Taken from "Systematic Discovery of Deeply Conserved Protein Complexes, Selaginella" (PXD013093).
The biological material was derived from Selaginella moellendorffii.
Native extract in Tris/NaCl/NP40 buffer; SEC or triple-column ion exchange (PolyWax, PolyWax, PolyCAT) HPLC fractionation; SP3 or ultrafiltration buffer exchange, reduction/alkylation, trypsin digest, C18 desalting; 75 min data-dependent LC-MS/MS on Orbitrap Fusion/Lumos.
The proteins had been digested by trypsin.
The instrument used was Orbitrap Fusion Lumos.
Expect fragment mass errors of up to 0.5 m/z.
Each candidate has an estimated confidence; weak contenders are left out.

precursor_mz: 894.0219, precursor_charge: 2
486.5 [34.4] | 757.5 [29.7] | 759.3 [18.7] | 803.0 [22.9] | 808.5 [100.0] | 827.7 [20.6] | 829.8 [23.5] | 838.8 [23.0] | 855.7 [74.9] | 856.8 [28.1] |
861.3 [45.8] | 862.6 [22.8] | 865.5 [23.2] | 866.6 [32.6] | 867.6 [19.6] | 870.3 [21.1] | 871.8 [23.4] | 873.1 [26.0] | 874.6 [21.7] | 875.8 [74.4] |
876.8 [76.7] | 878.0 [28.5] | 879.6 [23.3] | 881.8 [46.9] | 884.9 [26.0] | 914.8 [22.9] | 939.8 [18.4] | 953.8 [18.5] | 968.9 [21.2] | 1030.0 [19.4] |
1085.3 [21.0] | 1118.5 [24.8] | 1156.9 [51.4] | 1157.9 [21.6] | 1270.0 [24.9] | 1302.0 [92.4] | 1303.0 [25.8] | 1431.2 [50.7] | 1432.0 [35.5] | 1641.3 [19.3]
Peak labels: y4 486.5; y7 855.7; y8 968.9; y10 1156.9; y11 1270.0; y14++ 808.5; b12 1302.0; b13 1431.2; b15 1641.3; y7-NH3 838.8; b9-H2O 914.8; y7 isotope 856.8; y10 isotope 1157.9; b12 isotope 1303.0; b13 isotope 1432.0
Leading candidate: TAVFVLSTLQQIEPLK
Assignment confidence: 99%
Mods: none | Elemental formula: C83H139N19O24 | Intensity explained: 46% | Backbone bonds with an ion: 8 of 15 | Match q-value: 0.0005 | Residues whose order the peaks leave open: T1-A2, V3-V5, S7-T8, Q10-I12, P14-L15